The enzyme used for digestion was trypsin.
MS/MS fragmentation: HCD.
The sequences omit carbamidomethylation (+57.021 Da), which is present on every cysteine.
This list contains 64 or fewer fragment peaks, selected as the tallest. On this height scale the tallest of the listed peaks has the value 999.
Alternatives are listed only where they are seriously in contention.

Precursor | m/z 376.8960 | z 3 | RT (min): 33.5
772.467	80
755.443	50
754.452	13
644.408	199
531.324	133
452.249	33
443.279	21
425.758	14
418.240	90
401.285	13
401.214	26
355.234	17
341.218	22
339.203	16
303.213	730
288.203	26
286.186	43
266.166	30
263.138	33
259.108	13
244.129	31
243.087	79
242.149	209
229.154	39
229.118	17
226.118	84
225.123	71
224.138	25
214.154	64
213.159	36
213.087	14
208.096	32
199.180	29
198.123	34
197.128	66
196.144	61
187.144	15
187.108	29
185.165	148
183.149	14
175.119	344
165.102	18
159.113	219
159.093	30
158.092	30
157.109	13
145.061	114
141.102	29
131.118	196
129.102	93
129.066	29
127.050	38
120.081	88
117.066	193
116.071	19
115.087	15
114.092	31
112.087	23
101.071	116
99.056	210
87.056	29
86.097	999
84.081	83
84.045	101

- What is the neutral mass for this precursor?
  Using (m/z − 1.00728) × 3, the mass is 1127.666 Da.

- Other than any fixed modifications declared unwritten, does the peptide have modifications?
  No.

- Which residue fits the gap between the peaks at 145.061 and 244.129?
  Here the gap is 99.068, a match for valine (V) with its residue mass of 99.068.

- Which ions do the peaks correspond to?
  175.12  y1 +R
303.21  y2 +K
418.24  y3 +D
531.32  y4 +L
266.17  y4^2+
644.41  y5 +I
772.47  y6 +Q
443.28  y7^2+ +L
145.06  b2 +GS
244.13  b3 +V
157.11  y1-18
158.09  y1-17
286.19  y2-17
401.21  y3-17
754.45  y6-18
755.44  y6-17
127.05  b2-18
226.12  b3-18
339.20  b4-18
117.07  a2
159.11  internal SV-28
185.17  internal VL-28
187.11  internal SV
213.16  internal VL
214.15  internal LQ-28
229.12  internal LD
242.15  internal LQ
341.22  internal VLQ
355.23  internal LQI
84.05  immonium Q-17
84.08  immonium K-17
86.10  immonium L/I
101.07  immonium Q
112.09  immonium R-17

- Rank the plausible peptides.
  {"GSVLQILDKR": 0.99}

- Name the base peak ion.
  m/z: 86.097 | Ion: immonium L/I | Description: the immonium ion of leucine or isoleucine

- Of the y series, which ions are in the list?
  y1, y2, y3, y4, y5, y6 and y7.

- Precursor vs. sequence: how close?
  Theory gives m/z 376.8960; the error is then -0.1 ppm.

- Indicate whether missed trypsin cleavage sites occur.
  1 missed, following K9.